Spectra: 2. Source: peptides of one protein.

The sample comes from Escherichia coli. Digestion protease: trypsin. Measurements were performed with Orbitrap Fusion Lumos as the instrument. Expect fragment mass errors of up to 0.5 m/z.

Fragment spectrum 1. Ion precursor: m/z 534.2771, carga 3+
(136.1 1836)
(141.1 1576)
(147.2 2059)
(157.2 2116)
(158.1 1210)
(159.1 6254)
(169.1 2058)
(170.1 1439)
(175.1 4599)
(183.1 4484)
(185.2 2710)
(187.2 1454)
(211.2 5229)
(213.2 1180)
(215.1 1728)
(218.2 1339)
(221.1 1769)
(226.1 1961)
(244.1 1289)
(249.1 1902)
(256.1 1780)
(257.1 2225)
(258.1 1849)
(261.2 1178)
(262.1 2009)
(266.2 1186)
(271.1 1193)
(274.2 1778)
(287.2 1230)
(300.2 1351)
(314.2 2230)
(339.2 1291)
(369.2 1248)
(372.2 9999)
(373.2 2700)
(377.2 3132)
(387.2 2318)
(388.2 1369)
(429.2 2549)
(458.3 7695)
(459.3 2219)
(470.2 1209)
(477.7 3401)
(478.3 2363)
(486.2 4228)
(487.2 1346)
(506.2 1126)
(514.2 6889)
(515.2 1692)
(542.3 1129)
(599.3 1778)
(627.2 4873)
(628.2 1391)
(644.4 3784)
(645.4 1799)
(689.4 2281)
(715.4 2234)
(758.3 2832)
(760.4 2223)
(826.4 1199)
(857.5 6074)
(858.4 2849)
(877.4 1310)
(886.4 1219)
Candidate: (pyro)-QHQHLMQAWAIVR (99%)
Fragment ions:
(136.1 1836) n/a
(141.1 1576) n/a
(147.2 2059) n/a
(157.2 2116) y1-H2O
(158.1 1210) n/a
(159.1 6254) W immonium
(169.1 2058) n/a
(170.1 1439) n/a
(175.1 4599) y1
(183.1 4484) n/a
(185.2 2710) n/a
(187.2 1454) n/a
(211.2 5229) n/a
(213.2 1180) n/a
(215.1 1728) n/a
(218.2 1339) n/a
(221.1 1769) a2
(226.1 1961) n/a
(244.1 1289) n/a
(249.1 1902) b2
(256.1 1780) y2-H2O
(257.1 2225) n/a
(258.1 1849) n/a
(261.2 1178) n/a
(262.1 2009) n/a
(266.2 1186) n/a
(271.1 1193) n/a
(274.2 1778) y2
(287.2 1230) n/a
(300.2 1351) n/a
(314.2 2230) n/a
(339.2 1291) n/a
(369.2 1248) n/a
(372.2 9999) n/a
(373.2 2700) n/a
(377.2 3132) b3
(387.2 2318) y3
(388.2 1369) n/a
(429.2 2549) n/a
(458.3 7695) y4
(459.3 2219) y4+i
(470.2 1209) n/a
(477.7 3401) n/a
(478.3 2363) n/a
(486.2 4228) a4
(487.2 1346) n/a
(506.2 1126) n/a
(514.2 6889) b4
(515.2 1692) b4+i
(542.3 1129) n/a
(599.3 1778) n/a
(627.2 4873) b5
(628.2 1391) b5+i
(644.4 3784) y5
(645.4 1799) y5+i
(689.4 2281) n/a
(715.4 2234) y6
(758.3 2832) b6
(760.4 2223) n/a
(826.4 1199) n/a
(857.5 6074) n/a
(858.4 2849) n/a
(877.4 1310) n/a
(886.4 1219) b7

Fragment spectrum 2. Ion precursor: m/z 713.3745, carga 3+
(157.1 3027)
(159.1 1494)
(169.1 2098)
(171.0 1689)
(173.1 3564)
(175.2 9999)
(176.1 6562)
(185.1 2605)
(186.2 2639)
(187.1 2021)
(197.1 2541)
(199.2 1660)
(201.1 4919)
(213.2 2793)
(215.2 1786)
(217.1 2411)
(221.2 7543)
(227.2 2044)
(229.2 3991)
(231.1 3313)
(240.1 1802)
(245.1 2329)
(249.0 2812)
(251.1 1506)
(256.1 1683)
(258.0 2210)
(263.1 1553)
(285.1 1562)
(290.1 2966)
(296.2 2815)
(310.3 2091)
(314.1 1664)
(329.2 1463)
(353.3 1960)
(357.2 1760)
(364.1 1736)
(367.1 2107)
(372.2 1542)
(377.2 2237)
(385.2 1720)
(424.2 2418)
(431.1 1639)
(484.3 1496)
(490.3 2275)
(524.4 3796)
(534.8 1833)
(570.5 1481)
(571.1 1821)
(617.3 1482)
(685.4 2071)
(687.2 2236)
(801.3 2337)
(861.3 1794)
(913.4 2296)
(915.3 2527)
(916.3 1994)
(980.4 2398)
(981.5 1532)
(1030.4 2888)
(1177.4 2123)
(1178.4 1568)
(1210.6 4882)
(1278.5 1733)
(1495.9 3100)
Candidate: AEIDEEQLAAAPVIIREDR (99%)
Fragment ions:
(157.1 3027) y1-H2O
(159.1 1494) n/a
(169.1 2098) n/a
(171.0 1689) n/a
(173.1 3564) a2
(175.2 9999) y1
(176.1 6562) n/a
(185.1 2605) n/a
(186.2 2639) n/a
(187.1 2021) n/a
(197.1 2541) n/a
(199.2 1660) n/a
(201.1 4919) b2
(213.2 2793) n/a
(215.2 1786) n/a
(217.1 2411) n/a
(221.2 7543) n/a
(227.2 2044) n/a
(229.2 3991) n/a
(231.1 3313) n/a
(240.1 1802) n/a
(245.1 2329) n/a
(249.0 2812) n/a
(251.1 1506) n/a
(256.1 1683) n/a
(258.0 2210) n/a
(263.1 1553) n/a
(285.1 1562) n/a
(290.1 2966) y2
(296.2 2815) b3-H2O
(310.3 2091) n/a
(314.1 1664) b3
(329.2 1463) n/a
(353.3 1960) n/a
(357.2 1760) y9³⁺
(364.1 1736) n/a
(367.1 2107) n/a
(372.2 1542) n/a
(377.2 2237) n/a
(385.2 1720) n/a
(424.2 2418) n/a
(431.1 1639) n/a
(484.3 1496) n/a
(490.3 2275) n/a
(524.4 3796) n/a
(534.8 1833) y9²⁺
(570.5 1481) y10²⁺
(571.1 1821) n/a
(617.3 1482) n/a
(685.4 2071) n/a
(687.2 2236) b6
(801.3 2337) y6
(861.3 1794) n/a
(913.4 2296) y16²⁺
(915.3 2527) n/a
(916.3 1994) n/a
(980.4 2398) y8-NH3
(981.5 1532) y8-NH3+i
(1030.4 2888) n/a
(1177.4 2123) n/a
(1178.4 1568) n/a
(1210.6 4882) y11
(1278.5 1733) n/a
(1495.9 3100) n/a

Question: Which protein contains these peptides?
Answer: Arginine--tRNA ligase (argS, Q8XCH2).

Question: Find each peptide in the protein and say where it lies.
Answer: QHQHLMQAWAIVR (341-353), AEIDEEQLAAAPVIIREDR (474-492).

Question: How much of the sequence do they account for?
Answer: They cover 32 of 577 residues (6%).